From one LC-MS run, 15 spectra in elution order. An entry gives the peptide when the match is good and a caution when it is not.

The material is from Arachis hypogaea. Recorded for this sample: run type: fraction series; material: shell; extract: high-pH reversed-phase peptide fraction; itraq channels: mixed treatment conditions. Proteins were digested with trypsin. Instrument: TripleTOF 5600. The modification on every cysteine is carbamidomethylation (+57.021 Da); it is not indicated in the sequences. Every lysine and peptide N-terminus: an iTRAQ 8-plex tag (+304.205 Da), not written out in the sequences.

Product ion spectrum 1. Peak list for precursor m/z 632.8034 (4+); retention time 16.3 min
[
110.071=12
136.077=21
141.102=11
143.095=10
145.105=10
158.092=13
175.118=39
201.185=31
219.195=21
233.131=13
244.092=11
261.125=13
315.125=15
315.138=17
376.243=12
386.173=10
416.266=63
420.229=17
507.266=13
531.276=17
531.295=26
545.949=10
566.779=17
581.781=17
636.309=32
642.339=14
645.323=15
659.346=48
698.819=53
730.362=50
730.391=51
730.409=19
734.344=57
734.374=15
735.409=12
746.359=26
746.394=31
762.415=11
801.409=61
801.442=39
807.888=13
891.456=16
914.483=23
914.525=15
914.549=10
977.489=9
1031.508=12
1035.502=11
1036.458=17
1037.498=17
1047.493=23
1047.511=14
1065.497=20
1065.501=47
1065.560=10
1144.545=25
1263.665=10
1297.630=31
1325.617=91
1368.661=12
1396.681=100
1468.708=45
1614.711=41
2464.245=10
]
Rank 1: ADRDESSPYAAM[Oxidation]LAAQDVAAR
Reliability: 0.99
Peak labels: 136.077 is immonium Y; 158.092 is y1-NH3; 175.118 is y1; 233.131 is internal M[Oxidation]L-CO; 244.092 is internal QD; 261.125 is internal M[Oxidation]L; 376.243 is b1; 416.266 is y4; 531.276 is y10++; 531.295 is y5; 581.781 is b8++; 659.346 is y6; 730.391 is y7; 734.344 is b11++; 762.415 is b4; 801.409 is y8; 807.888 is b12++; 891.456 is b5; 1047.493 is b7-H2O; 1065.501 is b7; 1144.545 is b8-H2O; 1297.630 is a9; 1325.617 is b9; 1368.661 is a10; 1396.681 is b10; 1614.711 is b12

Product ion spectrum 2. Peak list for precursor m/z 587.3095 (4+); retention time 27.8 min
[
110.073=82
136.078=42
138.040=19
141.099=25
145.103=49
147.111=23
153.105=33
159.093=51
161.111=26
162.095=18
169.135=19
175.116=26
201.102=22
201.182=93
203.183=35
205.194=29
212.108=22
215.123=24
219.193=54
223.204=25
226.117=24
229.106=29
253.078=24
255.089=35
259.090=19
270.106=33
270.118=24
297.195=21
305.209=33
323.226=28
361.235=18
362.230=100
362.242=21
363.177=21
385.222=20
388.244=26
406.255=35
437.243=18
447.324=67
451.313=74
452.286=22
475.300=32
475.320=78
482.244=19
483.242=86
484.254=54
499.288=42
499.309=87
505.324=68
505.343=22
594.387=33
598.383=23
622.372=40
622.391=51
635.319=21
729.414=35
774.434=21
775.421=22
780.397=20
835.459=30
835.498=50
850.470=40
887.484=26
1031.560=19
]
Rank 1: GLFPMLADPQHPAESK
Reliability: 0.90
Peak labels: 110.073 is immonium H; 305.209 is cleaved tag; 362.230 is b1; 363.177 is internal PQH; 447.324 is a2; 451.313 is y1; 475.320 is b2; 594.387 is a3; 622.391 is b3; 835.498 is y5; 850.470 is b5

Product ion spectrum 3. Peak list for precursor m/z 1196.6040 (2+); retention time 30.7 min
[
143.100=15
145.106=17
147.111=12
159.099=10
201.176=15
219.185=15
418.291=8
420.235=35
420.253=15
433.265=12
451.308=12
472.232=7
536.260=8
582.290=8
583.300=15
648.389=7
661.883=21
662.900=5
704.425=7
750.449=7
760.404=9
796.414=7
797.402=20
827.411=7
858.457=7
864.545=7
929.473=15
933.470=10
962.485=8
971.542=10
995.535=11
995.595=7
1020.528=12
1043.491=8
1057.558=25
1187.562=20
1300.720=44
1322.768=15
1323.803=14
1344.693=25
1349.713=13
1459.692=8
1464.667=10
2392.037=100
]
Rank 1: QQQEDDAAMAAAAAAAAAEGAR
Reliability: 0.60
Peak labels: 433.265 is b1; 858.457 is y10; 929.473 is y11; 933.470 is b5; 1187.562 is precursor-H2O++; 1344.693 is y16; 1459.692 is y17

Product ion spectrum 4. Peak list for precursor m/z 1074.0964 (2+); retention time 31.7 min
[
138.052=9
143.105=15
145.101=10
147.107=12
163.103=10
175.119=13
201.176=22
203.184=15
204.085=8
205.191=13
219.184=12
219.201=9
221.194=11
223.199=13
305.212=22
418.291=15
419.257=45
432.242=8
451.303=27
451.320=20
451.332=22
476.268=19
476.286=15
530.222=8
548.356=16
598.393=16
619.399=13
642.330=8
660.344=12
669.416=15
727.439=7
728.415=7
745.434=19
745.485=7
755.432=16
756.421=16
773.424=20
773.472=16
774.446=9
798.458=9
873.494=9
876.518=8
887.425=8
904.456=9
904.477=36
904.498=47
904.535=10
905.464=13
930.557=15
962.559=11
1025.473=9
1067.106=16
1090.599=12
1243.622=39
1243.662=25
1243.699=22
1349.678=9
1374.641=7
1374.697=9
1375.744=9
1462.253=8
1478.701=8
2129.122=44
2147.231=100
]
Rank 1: NGPSLMPGGSFEAFK
Reliability: 0.99
Peak labels: 305.212 is cleaved tag; 419.257 is b1; 451.320 is y1; 476.268 is b2; 598.393 is y2; 669.416 is y3; 755.432 is b5-H2O; 756.421 is b5-NH3; 798.458 is y4; 904.477 is b6; 1243.662 is y9; 1349.678 is b11; 1374.697 is y10; 1478.701 is b12

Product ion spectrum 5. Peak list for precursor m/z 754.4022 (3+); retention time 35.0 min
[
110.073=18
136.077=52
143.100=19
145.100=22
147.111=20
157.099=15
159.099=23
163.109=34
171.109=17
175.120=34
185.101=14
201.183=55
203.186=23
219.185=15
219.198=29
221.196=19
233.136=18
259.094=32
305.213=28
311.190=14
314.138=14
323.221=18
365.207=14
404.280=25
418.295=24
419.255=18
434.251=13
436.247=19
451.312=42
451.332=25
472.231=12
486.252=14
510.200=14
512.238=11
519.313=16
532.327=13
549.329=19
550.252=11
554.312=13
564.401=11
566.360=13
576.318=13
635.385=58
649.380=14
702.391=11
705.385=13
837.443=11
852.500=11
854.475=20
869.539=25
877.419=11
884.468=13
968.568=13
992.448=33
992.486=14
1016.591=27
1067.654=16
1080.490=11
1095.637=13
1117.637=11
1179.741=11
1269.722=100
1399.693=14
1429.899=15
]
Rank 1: VDGWDDPRFPTVQGIVR
Reliability: 0.90
Peak labels: 175.120 is y1; 305.213 is cleaved tag; 404.280 is b1; 519.313 is b2; 576.318 is b3; 635.385 is y11++; 852.500 is y8-NH3; 877.419 is b5; 992.448 is b6; 1016.591 is y9; 1269.722 is y11

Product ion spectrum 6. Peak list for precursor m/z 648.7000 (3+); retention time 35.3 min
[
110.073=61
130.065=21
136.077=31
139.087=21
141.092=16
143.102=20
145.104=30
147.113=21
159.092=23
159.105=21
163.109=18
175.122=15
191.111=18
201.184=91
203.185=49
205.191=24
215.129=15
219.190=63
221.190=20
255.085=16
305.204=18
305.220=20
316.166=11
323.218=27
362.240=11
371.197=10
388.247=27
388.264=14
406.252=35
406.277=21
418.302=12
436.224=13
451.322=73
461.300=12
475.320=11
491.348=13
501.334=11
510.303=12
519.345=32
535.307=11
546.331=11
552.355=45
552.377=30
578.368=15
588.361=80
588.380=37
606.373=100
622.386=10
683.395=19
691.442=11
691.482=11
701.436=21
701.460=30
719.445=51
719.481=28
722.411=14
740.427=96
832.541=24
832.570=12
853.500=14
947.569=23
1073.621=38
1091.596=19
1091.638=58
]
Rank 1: TLSIIDSGIGMTK
Reliability: 0.99
Peak labels: 451.322 is y1; 491.348 is a2; 501.334 is b2-H2O; 519.345 is b2; 552.355 is y2; 588.361 is b3-H2O; 606.373 is b3; 683.395 is y3; 701.460 is b4-H2O; 722.411 is y4-H2O; 740.427 is y4; 832.541 is b5; 853.500 is y5; 947.569 is b6; 1073.621 is b8-H2O; 1091.638 is b8

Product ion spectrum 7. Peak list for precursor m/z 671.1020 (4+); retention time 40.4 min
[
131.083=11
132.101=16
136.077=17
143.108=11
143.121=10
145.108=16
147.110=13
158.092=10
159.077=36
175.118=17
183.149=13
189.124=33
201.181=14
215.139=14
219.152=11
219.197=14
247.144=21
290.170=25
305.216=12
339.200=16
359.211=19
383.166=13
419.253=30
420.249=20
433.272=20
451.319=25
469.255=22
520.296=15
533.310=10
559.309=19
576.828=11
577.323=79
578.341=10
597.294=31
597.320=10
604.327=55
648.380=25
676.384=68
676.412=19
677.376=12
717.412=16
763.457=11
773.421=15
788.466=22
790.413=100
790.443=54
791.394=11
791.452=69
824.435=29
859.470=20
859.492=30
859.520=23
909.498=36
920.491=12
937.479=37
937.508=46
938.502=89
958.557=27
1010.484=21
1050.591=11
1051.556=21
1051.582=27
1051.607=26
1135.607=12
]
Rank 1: QGNIAAVFVEPIQGEGGIYSATR
Reliability: 0.90
Peak labels: 136.077 is immonium Y; 158.092 is y1-NH3; 175.118 is y1; 339.200 is internal PIQ; 433.272 is b1; 597.294 is y5; 604.327 is b3; 717.412 is b4; 788.466 is b5; 824.435 is y8; 859.492 is b6; 938.502 is y18-H2O++; 958.557 is b7; 1010.484 is y10

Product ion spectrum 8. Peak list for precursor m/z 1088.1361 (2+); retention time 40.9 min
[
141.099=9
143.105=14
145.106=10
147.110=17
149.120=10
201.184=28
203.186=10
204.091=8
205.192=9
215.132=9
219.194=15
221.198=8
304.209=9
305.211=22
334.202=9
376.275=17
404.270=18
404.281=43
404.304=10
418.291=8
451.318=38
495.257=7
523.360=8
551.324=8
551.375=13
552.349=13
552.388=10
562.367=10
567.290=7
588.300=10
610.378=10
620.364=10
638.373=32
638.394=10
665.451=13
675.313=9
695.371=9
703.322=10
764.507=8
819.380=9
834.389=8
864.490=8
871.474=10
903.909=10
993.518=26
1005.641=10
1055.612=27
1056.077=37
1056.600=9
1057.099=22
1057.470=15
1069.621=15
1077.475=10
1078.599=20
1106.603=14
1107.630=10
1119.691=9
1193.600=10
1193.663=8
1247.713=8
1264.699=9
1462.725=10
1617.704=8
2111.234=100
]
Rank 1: VFSPEEISAM[Oxidation]VLTK
Reliability: 0.99
Peak labels: 305.211 is cleaved tag; 404.281 is b1; 451.318 is y1; 620.364 is b3-H2O; 665.451 is y3; 993.518 is b6; 1069.621 is y7; 1106.603 is b7

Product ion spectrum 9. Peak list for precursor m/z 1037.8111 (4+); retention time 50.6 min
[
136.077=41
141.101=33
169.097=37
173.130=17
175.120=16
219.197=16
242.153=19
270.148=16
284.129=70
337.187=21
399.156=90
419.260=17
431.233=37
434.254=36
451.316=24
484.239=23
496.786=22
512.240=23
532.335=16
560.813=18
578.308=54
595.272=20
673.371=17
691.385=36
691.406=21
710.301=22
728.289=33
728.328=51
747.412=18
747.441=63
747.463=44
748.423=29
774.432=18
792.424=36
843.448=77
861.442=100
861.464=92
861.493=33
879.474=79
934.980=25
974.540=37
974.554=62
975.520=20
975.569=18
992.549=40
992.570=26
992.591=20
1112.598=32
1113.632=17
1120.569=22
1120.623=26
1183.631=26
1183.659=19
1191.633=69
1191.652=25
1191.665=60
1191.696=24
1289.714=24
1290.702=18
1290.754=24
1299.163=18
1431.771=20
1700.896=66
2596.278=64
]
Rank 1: EGSITSIQAVYVPADDLTDPAPATTFAHLDATTVLSR
Reliability: 0.90
Peak labels: 136.077 is immonium Y; 175.120 is y1; 337.187 is internal PAPA; 434.254 is b1; 578.308 is b3; 673.371 is b4-H2O; 691.385 is b4; 747.441 is y7; 774.432 is b5-H2O; 861.464 is b6-H2O; 879.474 is b6; 934.980 is y18++; 974.540 is b7-H2O; 992.549 is b7; 1112.598 is y10; 1120.623 is b8; 1183.631 is y11; 1191.652 is b9; 1290.702 is b10; 1431.771 is y13; 1700.896 is y16; 2596.278 is y25

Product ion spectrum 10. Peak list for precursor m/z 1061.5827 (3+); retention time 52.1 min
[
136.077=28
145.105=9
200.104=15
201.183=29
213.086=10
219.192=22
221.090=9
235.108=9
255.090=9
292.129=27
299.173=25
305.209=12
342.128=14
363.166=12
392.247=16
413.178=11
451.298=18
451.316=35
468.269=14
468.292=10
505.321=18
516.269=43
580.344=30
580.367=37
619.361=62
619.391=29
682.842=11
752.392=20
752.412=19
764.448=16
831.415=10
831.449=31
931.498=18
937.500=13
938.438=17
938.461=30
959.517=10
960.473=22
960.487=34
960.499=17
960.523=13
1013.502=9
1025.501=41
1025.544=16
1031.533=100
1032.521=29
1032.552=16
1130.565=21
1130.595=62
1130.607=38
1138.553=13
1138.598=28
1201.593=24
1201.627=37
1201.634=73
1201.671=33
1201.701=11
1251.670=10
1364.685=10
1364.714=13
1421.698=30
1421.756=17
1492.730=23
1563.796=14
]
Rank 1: SINPDEAVAYGAAVQAAILSGEGNEK
Reliability: 0.99
Peak labels: 136.077 is immonium Y; 200.104 is internal QA; 213.086 is internal PD; 221.090 is internal YG; 235.108 is internal AY; 292.129 is internal AYG; 299.173 is internal AVQ; 342.128 is internal PDE; 363.166 is internal AYGA; 392.247 is b1; 451.316 is y1; 505.321 is b2; 580.367 is y2; 619.361 is b3; 752.392 is y12-NH3++; 831.449 is b5; 937.500 is y6; 960.499 is b6; 1013.502 is b7-H2O; 1031.533 is b7; 1130.595 is b8; 1201.634 is b9; 1364.714 is b10; 1421.698 is b11; 1492.730 is b12; 1563.796 is b13

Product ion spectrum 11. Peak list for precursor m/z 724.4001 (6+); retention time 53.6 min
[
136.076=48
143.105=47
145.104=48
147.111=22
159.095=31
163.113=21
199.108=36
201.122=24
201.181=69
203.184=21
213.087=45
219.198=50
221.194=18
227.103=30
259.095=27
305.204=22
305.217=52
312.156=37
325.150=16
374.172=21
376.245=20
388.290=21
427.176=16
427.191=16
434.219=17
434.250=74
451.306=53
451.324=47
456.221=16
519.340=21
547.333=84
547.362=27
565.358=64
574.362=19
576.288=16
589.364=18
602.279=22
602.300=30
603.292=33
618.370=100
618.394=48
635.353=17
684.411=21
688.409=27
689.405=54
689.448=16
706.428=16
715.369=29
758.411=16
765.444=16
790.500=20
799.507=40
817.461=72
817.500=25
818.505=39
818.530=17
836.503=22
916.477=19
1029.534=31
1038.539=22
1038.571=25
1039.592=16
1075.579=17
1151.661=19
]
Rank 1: ELAAQPDVDGFLVGGASLKPEFIDIINSATVKN
Reliability: 0.90
Peak labels: 427.176 is internal PDVD; 434.250 is b1; 519.340 is a2; 547.333 is b2; 565.358 is y2; 602.279 is internal PEFID; 618.370 is b3; 689.405 is b4; 817.461 is b5; 836.503 is y5; 1029.534 is b7

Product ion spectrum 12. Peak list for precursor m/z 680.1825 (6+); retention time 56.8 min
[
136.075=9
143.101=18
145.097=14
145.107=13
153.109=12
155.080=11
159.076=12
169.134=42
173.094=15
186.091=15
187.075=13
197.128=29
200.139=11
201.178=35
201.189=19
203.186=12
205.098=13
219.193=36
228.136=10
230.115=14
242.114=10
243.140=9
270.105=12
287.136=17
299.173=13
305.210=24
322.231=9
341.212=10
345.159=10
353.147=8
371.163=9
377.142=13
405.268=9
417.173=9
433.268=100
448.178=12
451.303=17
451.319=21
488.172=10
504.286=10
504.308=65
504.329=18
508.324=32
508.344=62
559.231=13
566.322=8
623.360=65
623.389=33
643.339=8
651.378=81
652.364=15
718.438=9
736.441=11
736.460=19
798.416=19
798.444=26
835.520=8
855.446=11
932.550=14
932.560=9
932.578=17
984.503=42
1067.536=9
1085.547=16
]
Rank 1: QAFFGETQAEGGFDANVVATANILESATPVIDGK
Reliability: 0.90
Peak labels: 145.097 is internal AT-CO; 155.080 is internal AT-H2O; 159.076 is internal SA; 169.134 is internal PV-CO; 173.094 is internal AT; 197.128 is internal PV; 200.139 is internal NI-CO; 205.098 is internal FG; 228.136 is internal NI; 230.115 is internal TQ; 287.136 is internal TAN; 299.173 is internal ANI; 305.210 is cleaved tag; 433.268 is b1; 451.319 is y1; 504.308 is b2; 508.344 is y2; 623.360 is y3; 623.389 is a3; 651.378 is b3; 652.364 is y10-NH3++; 718.438 is y4-H2O; 736.460 is y4; 798.444 is b4; 835.520 is y5; 932.578 is y6; 984.503 is b6; 1067.536 is b7-H2O; 1085.547 is b7

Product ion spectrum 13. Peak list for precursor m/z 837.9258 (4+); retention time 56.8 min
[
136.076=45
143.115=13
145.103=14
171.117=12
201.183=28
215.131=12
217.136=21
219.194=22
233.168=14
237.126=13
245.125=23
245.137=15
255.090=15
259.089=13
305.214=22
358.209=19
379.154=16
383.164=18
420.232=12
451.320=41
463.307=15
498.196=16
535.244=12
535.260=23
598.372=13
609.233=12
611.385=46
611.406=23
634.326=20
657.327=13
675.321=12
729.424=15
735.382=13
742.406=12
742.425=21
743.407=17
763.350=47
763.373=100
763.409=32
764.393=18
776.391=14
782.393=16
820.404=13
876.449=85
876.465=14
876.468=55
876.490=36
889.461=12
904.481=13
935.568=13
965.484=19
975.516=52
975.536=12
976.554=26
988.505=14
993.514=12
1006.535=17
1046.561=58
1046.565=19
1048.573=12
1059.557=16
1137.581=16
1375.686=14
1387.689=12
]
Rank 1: DDVELVAVNDPFINTDYMTYMFK
Reliability: 0.90
Peak labels: 136.076 is immonium Y; 305.214 is cleaved tag; 358.209 is internal PFI; 420.232 is b1; 451.320 is y1; 535.260 is b2; 634.326 is b3; 729.424 is y3; 735.382 is a4; 763.373 is b4; 876.465 is b5; 975.536 is b6; 1046.565 is b7

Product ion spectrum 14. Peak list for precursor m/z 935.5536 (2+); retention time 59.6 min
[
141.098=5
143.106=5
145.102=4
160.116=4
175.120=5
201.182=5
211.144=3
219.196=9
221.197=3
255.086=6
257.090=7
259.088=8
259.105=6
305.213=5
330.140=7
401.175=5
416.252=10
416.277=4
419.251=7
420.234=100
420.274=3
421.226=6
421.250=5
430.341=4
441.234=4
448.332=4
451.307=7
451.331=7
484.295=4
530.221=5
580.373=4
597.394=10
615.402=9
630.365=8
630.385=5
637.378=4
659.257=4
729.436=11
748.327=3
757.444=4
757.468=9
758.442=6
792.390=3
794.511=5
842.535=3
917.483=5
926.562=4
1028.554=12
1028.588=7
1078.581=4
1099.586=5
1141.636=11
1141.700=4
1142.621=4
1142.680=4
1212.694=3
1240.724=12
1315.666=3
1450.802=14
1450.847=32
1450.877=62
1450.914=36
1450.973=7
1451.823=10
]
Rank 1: DPIVLGVDVLEGIAR
Reliability: 0.99
Peak labels: 175.120 is y1; 305.213 is cleaved tag; 420.234 is b1; 630.385 is b3; 729.436 is b4; 757.468 is y7; 842.535 is b5; 926.562 is precursor-H2O++; 1028.588 is y10; 1141.636 is y11; 1212.694 is b9; 1240.724 is y12; 1450.877 is y14

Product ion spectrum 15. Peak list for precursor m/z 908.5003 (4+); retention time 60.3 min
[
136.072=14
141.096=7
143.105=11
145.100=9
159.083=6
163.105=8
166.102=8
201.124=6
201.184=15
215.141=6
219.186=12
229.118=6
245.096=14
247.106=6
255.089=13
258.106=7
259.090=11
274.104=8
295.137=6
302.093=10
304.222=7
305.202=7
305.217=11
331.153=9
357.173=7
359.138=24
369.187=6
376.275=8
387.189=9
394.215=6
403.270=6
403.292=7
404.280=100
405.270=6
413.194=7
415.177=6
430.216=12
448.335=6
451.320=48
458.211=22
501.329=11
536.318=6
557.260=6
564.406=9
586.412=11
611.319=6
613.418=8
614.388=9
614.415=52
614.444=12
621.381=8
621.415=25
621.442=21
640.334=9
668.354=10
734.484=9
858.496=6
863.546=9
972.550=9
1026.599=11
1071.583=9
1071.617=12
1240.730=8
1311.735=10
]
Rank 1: VPIPM[Oxidation]NVYTIDDALSADIAADVYEIGIK
Reliability: 0.90
Peak labels: 201.124 is internal LS; 229.118 is internal ID; 245.096 is internal PM[Oxidation]; 258.106 is internal AAD; 274.104 is internal SAD; 357.173 is internal AADV; 359.138 is internal PM[Oxidation]N; 404.280 is b1; 451.320 is y1; 501.329 is b2; 564.406 is y2; 586.412 is a3; 614.415 is b3; 621.415 is y3; 858.496 is b5; 863.546 is y5; 972.550 is b6; 1026.599 is y6; 1071.617 is b7; 1240.730 is y8; 1311.735 is y9